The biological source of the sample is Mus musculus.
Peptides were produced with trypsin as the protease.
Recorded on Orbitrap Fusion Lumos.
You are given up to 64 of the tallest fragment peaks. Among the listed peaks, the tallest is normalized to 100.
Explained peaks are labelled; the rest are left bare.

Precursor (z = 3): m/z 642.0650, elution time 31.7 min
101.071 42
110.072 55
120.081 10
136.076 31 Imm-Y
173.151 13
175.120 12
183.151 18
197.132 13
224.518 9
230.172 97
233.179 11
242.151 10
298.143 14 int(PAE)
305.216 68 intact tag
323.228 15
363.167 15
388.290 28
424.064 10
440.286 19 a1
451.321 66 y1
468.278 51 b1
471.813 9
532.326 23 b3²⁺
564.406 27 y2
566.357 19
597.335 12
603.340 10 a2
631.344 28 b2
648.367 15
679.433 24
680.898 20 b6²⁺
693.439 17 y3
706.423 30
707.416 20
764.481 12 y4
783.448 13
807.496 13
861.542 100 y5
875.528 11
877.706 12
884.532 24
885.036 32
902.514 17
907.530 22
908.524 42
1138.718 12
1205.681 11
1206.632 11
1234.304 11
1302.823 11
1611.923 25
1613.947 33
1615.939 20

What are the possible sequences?
(tmtpro)-YYK(tmtpro)PAEIK(tmtpro)
Match probability: 0.99

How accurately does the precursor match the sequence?
Theoretical m/z = 642.0623, thus error = +4.2 ppm.

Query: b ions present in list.
b1, b2, b3 and b6.

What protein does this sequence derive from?
Phosphorylase b kinase regulatory subunit beta (Phkb, Q7TSH2), residues 341 to 348.

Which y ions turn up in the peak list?
y1, y2, y3, y4 and y5.